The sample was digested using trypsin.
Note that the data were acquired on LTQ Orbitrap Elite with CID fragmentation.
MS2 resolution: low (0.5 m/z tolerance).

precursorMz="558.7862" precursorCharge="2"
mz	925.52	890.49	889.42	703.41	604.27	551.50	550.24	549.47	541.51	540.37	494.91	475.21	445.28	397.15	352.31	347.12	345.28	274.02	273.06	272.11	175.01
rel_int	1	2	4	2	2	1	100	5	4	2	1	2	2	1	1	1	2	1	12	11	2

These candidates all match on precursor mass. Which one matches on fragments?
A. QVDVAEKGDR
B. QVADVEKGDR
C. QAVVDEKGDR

Select B (QVADVEKGDR).

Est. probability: 0.99
Fragment assignments: y1 at 175.01; y3 at 347.12; y4 at 475.21; y8 at 889.42; y2-H2O at 272.11; y2-NH3 at 273.06; b4-NH3 at 397.15; precursor-H2O 2+ at 550.24; y8 13C at 890.49